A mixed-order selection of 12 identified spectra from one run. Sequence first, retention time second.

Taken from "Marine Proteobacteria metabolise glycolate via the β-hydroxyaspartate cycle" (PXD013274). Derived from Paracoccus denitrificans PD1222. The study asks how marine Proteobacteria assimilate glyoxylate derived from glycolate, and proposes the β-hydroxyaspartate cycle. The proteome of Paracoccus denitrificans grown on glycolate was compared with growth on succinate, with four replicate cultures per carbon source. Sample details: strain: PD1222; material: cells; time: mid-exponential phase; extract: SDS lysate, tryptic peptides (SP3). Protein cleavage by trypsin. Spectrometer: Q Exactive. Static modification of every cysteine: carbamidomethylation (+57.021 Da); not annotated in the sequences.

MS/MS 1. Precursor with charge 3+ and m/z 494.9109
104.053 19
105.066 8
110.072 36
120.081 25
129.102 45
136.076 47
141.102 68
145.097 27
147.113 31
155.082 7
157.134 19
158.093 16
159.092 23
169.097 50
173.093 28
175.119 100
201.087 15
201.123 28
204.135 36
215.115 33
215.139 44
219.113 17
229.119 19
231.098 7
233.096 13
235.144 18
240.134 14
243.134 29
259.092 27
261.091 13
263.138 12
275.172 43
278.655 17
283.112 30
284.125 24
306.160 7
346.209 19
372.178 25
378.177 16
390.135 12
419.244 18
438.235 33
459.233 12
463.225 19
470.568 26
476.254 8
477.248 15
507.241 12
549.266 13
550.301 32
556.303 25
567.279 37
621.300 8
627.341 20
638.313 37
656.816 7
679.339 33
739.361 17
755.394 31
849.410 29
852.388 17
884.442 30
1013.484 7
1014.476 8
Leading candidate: IEEMLGATAEYAGK
Estimated confidence: 0.99
Fragment annotation: 136.076 imm. Y, 129.102 y1-H2O, 215.139 a2, 275.172 y3, 567.279 y5, 638.313 y6, 204.135 y2, 438.235 y4, 147.113 y1, 243.134 b2, 849.410 y9-H2O, 372.178 b3, 104.053 imm. M, 739.361 y7, 549.266 y5-H2O, 390.135 int(EEM)
Likely co-fragmented peptide: APADLEEGAAHLMR, 3+, precursor 494.25. Ions: 169.097 b2, 175.119 y1, 240.134 b3, 306.160 y2, 419.244 y3, 556.303 y4, 627.341 y5, 755.394 y7, 884.442 y8, 1013.484 y9
RT (min): 54.6

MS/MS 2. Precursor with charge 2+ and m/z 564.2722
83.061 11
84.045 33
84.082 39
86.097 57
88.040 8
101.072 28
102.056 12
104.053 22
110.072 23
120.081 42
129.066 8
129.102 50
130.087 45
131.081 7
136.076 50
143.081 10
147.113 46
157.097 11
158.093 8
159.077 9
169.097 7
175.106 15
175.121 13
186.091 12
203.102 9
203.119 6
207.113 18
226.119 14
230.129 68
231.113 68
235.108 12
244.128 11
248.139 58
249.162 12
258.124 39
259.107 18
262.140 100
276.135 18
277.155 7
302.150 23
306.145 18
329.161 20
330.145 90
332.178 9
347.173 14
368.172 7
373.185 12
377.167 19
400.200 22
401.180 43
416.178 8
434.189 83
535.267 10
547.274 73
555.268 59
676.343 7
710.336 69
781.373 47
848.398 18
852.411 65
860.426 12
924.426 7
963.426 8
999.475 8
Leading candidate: QFAAYLGDDK
Estimated confidence: 0.99
Fragment annotation: 262.140 y2, 330.145 b3-NH3, 434.189 y4, 547.274 y5, 710.336 y6, 852.411 y8, 555.268 parent-H2O 2+, 248.139 a2, 86.097 imm. L/I, 129.102 y1-H2O, 136.076 imm. Y, 781.373 y7, 147.113 y1, 130.087 y1-NH3, 401.180 b4-NH3, 120.081 imm. F, 258.124 b2-H2O, 84.082 imm. K-NH3, 84.045 imm. Q-NH3, 101.072 a1, 400.200 b4-H2O, 329.161 b3-H2O, 377.167 y3, 259.107 b2-NH3, 276.135 b2, 848.398 b8-H2O, 207.113 int(AY-CO), 306.145 int(AAY), 347.173 b3, 235.108 int(AY), 249.162 int(YL-CO), 244.128 y2-H2O, 143.081 int(AA), 963.426 b9-H2O, 88.040 imm. D, 999.475 y9, 416.178 y4-H2O, 676.343 b6-H2O, 277.155 int(YL)
RT (min): 45.3

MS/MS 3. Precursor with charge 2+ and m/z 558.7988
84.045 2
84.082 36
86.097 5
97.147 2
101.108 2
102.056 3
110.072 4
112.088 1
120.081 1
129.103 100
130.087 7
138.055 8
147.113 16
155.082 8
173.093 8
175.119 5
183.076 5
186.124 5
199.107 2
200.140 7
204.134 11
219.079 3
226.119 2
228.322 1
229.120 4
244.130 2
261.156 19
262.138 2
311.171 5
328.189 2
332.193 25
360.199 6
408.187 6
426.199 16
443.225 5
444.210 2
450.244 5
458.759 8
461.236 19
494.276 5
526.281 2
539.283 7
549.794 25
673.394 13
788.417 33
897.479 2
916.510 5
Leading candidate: EAKDLVEAGGK
Estimated confidence: 0.99
Fragment annotation: 129.103 y1-H2O, 84.082 imm. K-NH3, 788.417 y8, 549.794 parent-H2O 2+, 332.193 y4, 461.236 y5, 261.156 y3, 147.113 y1, 426.199 b4-H2O, 673.394 y7, 204.134 y2, 173.093 a2, 458.759 y9 2+, 200.140 int(AK), 130.087 y1-NH3, 539.283 b5-H2O, 443.225 y5-H2O, 916.510 y9, 183.076 b2-H2O, 494.276 y10 2+, 86.097 imm. L/I, 450.244 y9-NH3 2+, 311.171 b3-H2O, 186.124 y2-H2O, 229.120 int(DL), 102.056 a1, 244.130 y3-NH3, 444.210 b4, 328.189 y7-H2O 2+, 84.045 imm. E-H2O, 101.108 imm. K
RT (min): 14.8

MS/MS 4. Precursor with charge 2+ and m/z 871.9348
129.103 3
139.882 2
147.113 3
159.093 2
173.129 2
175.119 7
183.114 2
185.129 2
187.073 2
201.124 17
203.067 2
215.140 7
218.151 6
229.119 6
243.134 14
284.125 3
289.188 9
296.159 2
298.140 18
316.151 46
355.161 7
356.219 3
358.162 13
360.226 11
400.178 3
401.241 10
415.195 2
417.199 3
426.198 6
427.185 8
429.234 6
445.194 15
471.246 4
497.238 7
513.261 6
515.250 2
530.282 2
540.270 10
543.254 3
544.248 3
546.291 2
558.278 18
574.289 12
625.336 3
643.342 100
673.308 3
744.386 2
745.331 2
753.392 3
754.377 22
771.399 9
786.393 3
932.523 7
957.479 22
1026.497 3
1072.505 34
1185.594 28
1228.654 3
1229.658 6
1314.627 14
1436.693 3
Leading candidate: LSDLELDWQPGEAAAK
Estimated confidence: 0.99
Fragment annotation: 643.342 y7, 316.151 b3, 1072.505 y10, 1185.594 y11, 957.479 y9, 754.377 y8-NH3, 558.278 b5, 298.140 b3-H2O, 201.124 b2, 445.194 int(SDLE), 1314.627 y12, 243.134 int(LE), 358.162 int(DLE), 360.226 y4, 401.241 a4, 540.270 b5-H2O, 771.399 y8, 289.188 y3, 215.140 int(LE-CO), 355.161 int(PGEA), 497.238 int(PGEAAA), 426.198 int(PGEAA), 429.234 b4, 229.119 int(DL), 218.151 y2, 471.246 int(DLEL), 284.125 int(PGE), 786.393 b7, 356.219 int(LEL), 625.336 y7-H2O, 147.113 y1, 543.254 int(LDWQ), 753.392 y8-H2O, 129.103 y1-H2O, 530.282 a5, 546.291 y6, 173.129 a2, 183.114 b2-H2O, 203.067 int(SD), 159.093 imm. W, 187.073 int(GE)
RT (min): 78.6

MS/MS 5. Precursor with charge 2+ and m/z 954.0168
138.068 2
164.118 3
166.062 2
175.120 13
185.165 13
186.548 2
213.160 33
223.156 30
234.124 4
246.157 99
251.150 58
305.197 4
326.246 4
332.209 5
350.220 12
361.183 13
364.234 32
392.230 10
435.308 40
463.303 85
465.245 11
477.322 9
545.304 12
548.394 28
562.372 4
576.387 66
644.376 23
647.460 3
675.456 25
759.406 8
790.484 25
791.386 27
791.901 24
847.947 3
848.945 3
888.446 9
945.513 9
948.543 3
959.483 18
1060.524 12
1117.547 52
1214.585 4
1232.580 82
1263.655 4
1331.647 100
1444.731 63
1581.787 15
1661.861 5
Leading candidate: VLLHLVDGTAEDVALDAR
Estimated confidence: 0.99
Fragment annotation: 1331.647 y13, 246.157 y2, 463.303 b4, 1232.580 y12, 576.387 b5, 1444.731 y14, 251.150 int(LH), 1117.547 y11, 435.308 a4, 213.160 b2, 364.234 int(LLH), 223.156 int(LH-CO), 548.394 a5, 790.484 b7, 675.456 b6, 644.376 y6, 959.483 y9, 1581.787 y15, 175.120 y1, 361.183 y3, 185.165 a2, 1060.524 y10, 350.220 int(HLV), 545.304 y5, 465.245 int(HLVD), 945.513 parent-NH3 2+, 477.322 int(LLHL), 888.446 y8, 759.406 y7, 1661.861 b16, 326.246 b3, 1214.585 y12-H2O, 1263.655 b12, 948.543 b9, 647.460 a6, 847.947 y16 2+
RT (min): 81.2

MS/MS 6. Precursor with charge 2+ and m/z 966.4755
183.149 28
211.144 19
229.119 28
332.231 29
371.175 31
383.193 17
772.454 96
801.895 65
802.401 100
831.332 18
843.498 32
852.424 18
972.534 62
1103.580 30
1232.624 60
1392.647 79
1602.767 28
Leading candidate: IDTPLCEMEAPTLEGKK
Estimated confidence: 0.99
Fragment annotation: 802.401 y14 2+ isotope, 772.454 y7, 1392.647 y12, 801.895 y14 2+, 972.534 y9, 1232.624 y11, 843.498 y8, 371.175 int(PLC), 1103.580 y10, 332.231 y3, 1602.767 y14, 229.119 b2, 183.149 int(PL-CO), 211.144 int(PL), 852.424 y15 2+
RT (min): 67.5

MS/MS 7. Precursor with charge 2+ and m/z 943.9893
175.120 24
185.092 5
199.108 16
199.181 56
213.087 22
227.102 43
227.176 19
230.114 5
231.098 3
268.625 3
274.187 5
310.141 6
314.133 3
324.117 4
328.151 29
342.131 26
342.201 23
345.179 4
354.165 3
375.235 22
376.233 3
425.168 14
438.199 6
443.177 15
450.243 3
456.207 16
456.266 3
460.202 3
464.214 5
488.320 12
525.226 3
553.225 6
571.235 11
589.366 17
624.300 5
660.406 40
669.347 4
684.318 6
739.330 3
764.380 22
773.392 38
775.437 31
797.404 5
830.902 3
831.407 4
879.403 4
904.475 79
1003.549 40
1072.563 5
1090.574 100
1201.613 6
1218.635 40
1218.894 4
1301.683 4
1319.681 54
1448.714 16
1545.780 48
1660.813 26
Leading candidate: LIDPETQSVEDATLTVR
Estimated confidence: 0.99
Fragment annotation: 1090.574 y10, 904.475 y8, 199.181 a2, 1319.681 y12, 1545.780 y14, 227.102 int(PE), 1003.549 y9, 1218.635 y11, 660.406 y6, 773.392 y14 2+, 775.437 y7, 328.151 int(PET), 1660.813 y15, 342.131 int(DPE), 175.120 y1, 342.201 b3, 213.087 int(DP), 764.380 y14-H2O 2+, 375.235 y3, 227.176 b2, 589.366 y5, 199.108 int(PE-CO), 1448.714 y13, 456.207 int(PETQ), 443.177 int(DPET), 488.320 y4, 1201.613 y11-NH3, 310.141 int(PET-H2O), 185.092 int(DP-CO), 797.404 b7, 230.114 int(TQ), 1072.563 y10-H2O, 274.187 y2, 831.407 y15 2+ isotope, 1301.683 y12-H2O, 324.117 int(DPE-H2O), 669.347 b6, 231.098 int(ET), 830.902 y15 2+
RT (min): 71.2

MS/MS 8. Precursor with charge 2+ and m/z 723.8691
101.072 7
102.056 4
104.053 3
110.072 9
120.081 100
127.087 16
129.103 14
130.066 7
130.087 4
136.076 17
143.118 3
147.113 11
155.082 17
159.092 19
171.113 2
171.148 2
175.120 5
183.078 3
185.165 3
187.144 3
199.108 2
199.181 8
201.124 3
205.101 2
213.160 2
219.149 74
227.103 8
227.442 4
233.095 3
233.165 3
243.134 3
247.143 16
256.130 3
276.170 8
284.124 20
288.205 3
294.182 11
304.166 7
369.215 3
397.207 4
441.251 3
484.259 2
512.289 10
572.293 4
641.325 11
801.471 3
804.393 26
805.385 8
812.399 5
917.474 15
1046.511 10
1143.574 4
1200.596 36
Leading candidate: FVGPELYEAFFK
Estimated confidence: 0.99
Fragment annotation: 120.081 imm. F, 219.149 a2, 1200.596 y10, 804.393 y6, 284.124 int(GPE), 136.076 imm. Y, 155.082 int(GP), 247.143 b2, 127.087 int(GP-CO), 917.474 y7, 129.103 y1-H2O, 147.113 y1, 641.325 y5, 294.182 y2, 512.289 y4, 1046.511 y8, 276.170 a3, 227.103 int(PE), 304.166 b3, 397.207 int(GPEL), 102.056 imm. E, 1143.574 y9, 572.293 y9 2+, 130.087 y1-NH3, 441.251 y3, 243.134 int(EL), 199.108 int(PE-CO)
RT (min): 116.7

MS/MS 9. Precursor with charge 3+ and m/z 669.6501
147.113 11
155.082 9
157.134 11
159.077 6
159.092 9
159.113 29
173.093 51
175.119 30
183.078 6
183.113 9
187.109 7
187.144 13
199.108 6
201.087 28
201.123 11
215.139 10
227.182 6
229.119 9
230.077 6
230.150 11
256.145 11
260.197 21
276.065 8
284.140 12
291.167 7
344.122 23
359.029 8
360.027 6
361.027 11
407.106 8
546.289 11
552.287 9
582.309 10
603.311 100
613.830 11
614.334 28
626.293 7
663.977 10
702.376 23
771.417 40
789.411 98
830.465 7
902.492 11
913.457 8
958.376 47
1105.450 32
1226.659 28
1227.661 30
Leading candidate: KFFEMCDFISVGGNDLK
Estimated confidence: 0.99
Fragment annotation: 603.311 y6, 789.411 y8, 958.376 b7, 1105.450 b8, 159.113 int(SV-CO), 344.122 int(GGND), 702.376 y7, 260.197 y2, 902.492 y9, 147.113 y1, 201.123 int(IS), 546.289 y5, 663.977 parent-NH3 3+, 229.119 int(DL), 552.287 b4, 183.113 int(IS-H2O), 276.065 int(CD), 407.106 int(MCD), 187.109 int(SV), 230.077 int(ND)
RT (min): 97.5

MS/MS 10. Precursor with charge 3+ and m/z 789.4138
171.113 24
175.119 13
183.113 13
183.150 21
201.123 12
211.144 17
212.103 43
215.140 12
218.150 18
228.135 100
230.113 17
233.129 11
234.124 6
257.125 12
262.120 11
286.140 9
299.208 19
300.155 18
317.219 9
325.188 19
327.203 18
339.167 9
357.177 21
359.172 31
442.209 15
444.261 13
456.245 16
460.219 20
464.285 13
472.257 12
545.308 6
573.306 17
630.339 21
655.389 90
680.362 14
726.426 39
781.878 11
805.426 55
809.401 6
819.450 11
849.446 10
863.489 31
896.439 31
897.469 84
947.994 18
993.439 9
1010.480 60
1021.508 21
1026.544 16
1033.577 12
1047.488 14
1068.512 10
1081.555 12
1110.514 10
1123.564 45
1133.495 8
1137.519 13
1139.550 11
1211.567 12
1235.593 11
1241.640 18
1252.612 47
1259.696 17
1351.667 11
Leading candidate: LPNFTPSPGTISQYHAPGGLGVR
Estimated confidence: 0.99
Fragment annotation: 228.135 int(GGL), 655.389 y7, 897.469 y18 2+, 805.426 y16 2+, 212.103 int(PGG), 726.426 y8, 359.172 int(PNF), 896.439 b17-NH3 2+, 863.489 y9, 183.150 a2, 460.219 int(PNFT), 325.188 b3, 1241.640 y12, 327.203 int(GLGV), 947.994 y19 2+, 211.144 b2, 573.306 b5, 1026.544 y10, 456.245 int(PGTIS), 444.261 a4, 175.119 y1, 472.257 b4, 286.140 int(TPS), 339.167 int(PSPG), 545.308 a5
RT (min): 80.1

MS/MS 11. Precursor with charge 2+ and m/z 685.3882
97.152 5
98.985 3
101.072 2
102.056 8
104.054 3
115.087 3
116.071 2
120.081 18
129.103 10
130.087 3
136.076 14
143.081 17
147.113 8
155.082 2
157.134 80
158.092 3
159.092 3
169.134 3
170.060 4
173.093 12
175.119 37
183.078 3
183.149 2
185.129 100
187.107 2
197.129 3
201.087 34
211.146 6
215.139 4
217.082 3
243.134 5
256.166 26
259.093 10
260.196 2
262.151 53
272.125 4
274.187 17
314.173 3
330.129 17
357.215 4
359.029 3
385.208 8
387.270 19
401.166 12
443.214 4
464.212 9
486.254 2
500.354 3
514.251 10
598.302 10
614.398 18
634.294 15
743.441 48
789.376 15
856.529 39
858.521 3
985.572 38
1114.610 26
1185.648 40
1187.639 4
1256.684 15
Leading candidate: IAAEEIENLLVR
Estimated confidence: 0.99
Fragment annotation: 185.129 b2, 157.134 a2, 743.441 y6, 1185.648 y10, 856.529 y7, 985.572 y8, 175.119 y1, 201.087 int(AE), 1114.610 y9, 256.166 b3, 387.270 y3, 614.398 y5, 274.187 y2, 330.129 int(AEE), 143.081 int(AA), 1256.684 y11, 173.093 int(AE-CO), 401.166 int(AAEE), 514.251 b5, 259.093 int(EE), 102.056 imm. E, 385.208 b4, 243.134 int(EI), 272.125 int(AAE), 443.214 int(AEEI), 215.139 int(EI-CO), 357.215 a4, 158.092 y1-NH3, 115.087 int(AA-CO), 500.354 y4, 183.078 int(AE-H2O), 486.254 a5
RT (min): 96.8

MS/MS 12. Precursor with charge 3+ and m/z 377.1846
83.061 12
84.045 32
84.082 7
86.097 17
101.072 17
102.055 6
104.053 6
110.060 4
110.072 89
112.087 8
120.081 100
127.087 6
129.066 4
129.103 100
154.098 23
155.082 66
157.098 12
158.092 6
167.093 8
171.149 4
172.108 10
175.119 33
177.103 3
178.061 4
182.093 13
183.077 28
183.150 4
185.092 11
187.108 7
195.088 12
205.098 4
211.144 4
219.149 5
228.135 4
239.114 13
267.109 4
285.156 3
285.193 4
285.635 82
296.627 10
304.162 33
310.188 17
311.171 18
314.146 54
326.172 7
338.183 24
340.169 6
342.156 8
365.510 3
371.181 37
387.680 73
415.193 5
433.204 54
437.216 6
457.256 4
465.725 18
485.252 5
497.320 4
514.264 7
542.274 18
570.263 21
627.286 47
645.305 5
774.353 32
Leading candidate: QAGVFGHEER
Estimated confidence: 0.99
Fragment annotation: 120.081 imm. F, 129.103 int(GV-CO), 110.072 imm. H, 285.635 y4 2+, 387.680 y6 2+, 314.146 y5 2+, 433.204 y3, 627.286 y5, 371.181 parent-H2O 3+, 304.162 y2, 175.119 y1, 84.045 imm. E-H2O, 774.353 y6, 183.077 b2-NH3, 338.183 b4-H2O, 570.263 y4, 542.274 b6-H2O, 465.725 y8 2+, 101.072 a1, 182.093 b2-H2O, 239.114 b3-H2O, 157.098 int(GV), 195.088 int(GH), 172.108 a2, 342.156 int(FGH), 112.087 imm. R-NH3, 167.093 int(GH-CO), 340.169 b7-H2O 2+, 102.055 imm. E, 158.092 y1-NH3, 437.216 y7 2+, 415.193 y3-H2O, 485.252 b5-H2O, 228.135 int(AGV), 267.109 int(HE), 129.066 int(AG), 205.098 int(FG), 177.103 int(FG-CO)
RT (min): 16.3